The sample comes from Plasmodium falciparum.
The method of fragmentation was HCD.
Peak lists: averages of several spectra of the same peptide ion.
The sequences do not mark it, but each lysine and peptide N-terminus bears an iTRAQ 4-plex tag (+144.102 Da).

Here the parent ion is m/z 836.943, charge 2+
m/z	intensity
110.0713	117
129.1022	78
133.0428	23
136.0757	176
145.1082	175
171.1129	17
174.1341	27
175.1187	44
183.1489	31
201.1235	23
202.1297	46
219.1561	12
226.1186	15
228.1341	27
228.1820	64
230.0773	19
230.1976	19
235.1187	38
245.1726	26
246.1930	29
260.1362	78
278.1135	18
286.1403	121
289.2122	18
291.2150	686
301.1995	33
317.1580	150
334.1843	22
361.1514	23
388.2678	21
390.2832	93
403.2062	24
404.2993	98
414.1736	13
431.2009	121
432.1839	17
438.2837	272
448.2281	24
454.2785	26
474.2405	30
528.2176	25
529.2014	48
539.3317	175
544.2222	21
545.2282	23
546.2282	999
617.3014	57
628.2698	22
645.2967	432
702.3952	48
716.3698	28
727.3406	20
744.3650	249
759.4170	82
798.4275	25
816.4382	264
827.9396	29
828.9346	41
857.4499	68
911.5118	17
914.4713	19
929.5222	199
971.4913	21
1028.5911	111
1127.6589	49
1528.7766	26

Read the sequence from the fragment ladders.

The precursor ion at m/z 836.943 carries charge 2+, so its neutral mass is 1671.871 Da.

y fragments, read from the C-terminus, starting with one water and one proton (19.018):
y1 291.2150: +272.1972 = K(+144.10)
y2 438.2837: +147.0687 = F
y3 539.3317: +101.0480 = T
y4 702.3952: +163.0635 = Y
y5 759.4170: +57.0218 = G
y6 816.4382: +57.0212 = G
y7 929.5222: +113.0840 = L/I
y8 1028.5911: +99.0689 = V
y9 1127.6589: +99.0678 = V
Last y ion to whole peptide (MH+): 545.22 = a stretch of undetermined residues

b-ion ladder, read starting at the N-terminus, from a single proton (1.007):
b1 202.1297: +201.1224 = G with the terminal +144.10
b2 317.1580: +115.0283 = D
b3 431.2009: +114.0429 = N
b4 546.2282: +115.0273 = D
b5 645.2967: +99.0685 = V
b6 744.3650: +99.0683 = V
b7 857.4499: +113.0849 = L/I
b8 914.4713: +57.0214 = G
b9 971.4913: +57.0200 = G

The matching peptide is GDNDVVLGGYTFK; 1671.871 Da is its calculated mass. Note that the steps do not separate L from I.

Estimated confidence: almost certain, 99%
Assigned peaks:
291.2150 → y1
438.2837 → y2
539.3317 → y3
702.3952 → y4
759.4170 → y5
816.4382 → y6
929.5222 → y7
1028.5911 → y8
1127.6589 → y9
202.1297 → b1
317.1580 → b2
431.2009 → b3
546.2282 → b4
645.2967 → b5
744.3650 → b6
857.4499 → b7
914.4713 → b8
971.4913 → b9
798.4275 → y6-H2O
911.5118 → y7-H2O
414.1736 → b3-NH3
528.2176 → b4-H2O
529.2014 → b4-NH3
628.2698 → b5-NH3
727.3406 → b6-NH3
174.1341 → a1
403.2062 → a3
617.3014 → a5
716.3698 → a6
827.9396 → p-H2O^2+
171.1129 → internal LG
228.1341 → internal LGG
230.0773 → internal DN
278.1135 → internal GGY
136.0757 → Imm-Y
145.1082 → whole tag